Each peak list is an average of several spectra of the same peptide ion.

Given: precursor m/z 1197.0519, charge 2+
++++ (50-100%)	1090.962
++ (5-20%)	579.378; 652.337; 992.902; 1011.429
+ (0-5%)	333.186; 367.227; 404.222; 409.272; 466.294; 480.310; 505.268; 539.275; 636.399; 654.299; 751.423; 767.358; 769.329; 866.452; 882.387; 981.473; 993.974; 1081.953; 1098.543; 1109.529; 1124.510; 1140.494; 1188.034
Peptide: LVPVGLGDDDQC[+57.0215]IEDDFTAWK
Match probability: 0.99
Molecular formula: C105H157N25O37S | Share of listed intensity explained: 92% | Order not fixed by the main ion series: P3-V4, W20-K21
Annotation:
* 333.186 = y2
* 367.227 = internal-PVGL
* 404.222 = y3
* 409.272 = b4
* 466.294 = b5
* 505.268 = y4
* 539.275 = internal-PVGLGD
* 579.378 = b6
* 636.399 = b7
* 652.337 = y5
* 751.423 = b8
* 767.358 = y6
* 866.452 = b9
* 882.387 = y7
* 981.473 = b10
* 992.902 = y17(2+)
* 1011.429 = y8
* 1081.953 = y19-H2O(2+)
* 1090.962 = y19(2+)
* 1109.529 = b11
* 1124.510 = y9
* 1140.494 = y20(2+)
* 1188.034 = prec-H2O(2+)

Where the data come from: Sample source (organism): Zea mays. Fragmentation: CID.